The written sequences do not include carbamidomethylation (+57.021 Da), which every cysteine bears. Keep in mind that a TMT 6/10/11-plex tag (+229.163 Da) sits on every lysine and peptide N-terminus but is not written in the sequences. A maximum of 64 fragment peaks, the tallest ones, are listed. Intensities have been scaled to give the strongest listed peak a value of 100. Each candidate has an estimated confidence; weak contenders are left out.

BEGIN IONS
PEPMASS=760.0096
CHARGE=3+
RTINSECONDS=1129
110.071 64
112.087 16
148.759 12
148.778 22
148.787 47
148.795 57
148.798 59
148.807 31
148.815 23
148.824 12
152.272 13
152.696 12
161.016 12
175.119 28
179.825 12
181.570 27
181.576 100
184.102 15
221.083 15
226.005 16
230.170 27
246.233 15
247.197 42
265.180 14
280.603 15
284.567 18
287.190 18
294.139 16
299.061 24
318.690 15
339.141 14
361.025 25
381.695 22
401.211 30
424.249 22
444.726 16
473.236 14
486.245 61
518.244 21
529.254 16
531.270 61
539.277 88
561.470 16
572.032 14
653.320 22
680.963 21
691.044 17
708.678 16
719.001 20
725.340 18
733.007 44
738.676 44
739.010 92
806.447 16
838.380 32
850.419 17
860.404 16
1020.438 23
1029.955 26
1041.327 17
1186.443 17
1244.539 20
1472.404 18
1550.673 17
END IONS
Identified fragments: 175.119 [y1], 531.270 [y4], 401.211 [y6 2+], 444.726 [y7 2+], 518.244 [y8 2+], 287.190 [b1], 424.249 [b2], 539.277 [b3], 653.320 [b5], 486.245 [y8-CH4SO 2+], 738.676 [precursor-CH4SO 3+], 339.141 [internal GGHS], 110.071 [imm. H], 112.087 [imm. R-NH3], 230.170 [intact tag], 739.010 [precursor-CH4SO 3+ 13C]
Putative peptide: GHDGGHSHGGDM(ox)SNRPVCR
How sure: very strong, 99%
Other possibilities: nothing close
PTMs: oxidation on M12
Elemental formula: C86[13C]4H141N34[15N]O31S2
Calculated monoisotopic mass: 2277.0079 Da
Error: -0.4 ppm
Matched intensity: 36%
Bond coverage: 9 of 18
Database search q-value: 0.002
Observed mass: 2277.007 Da

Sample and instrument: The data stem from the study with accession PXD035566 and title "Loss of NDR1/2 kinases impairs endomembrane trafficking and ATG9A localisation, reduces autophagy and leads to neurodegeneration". The specimen is from Mus musculus. Experimental condition: strain: C57BL/6J background; material: hippocampus; time: postnatal day 20; extract: total proteome (phospho-enrichment flow-through), high-pH reversed-phase fraction; tmt mix: 5 control and 5 Ndr1/2 double knockout hippocampi; fraction: high-pH fraction 4. Enzyme used for proteolysis: trypsin. The instrument was Orbitrap Eclipse, and the fragmentation method was HCD.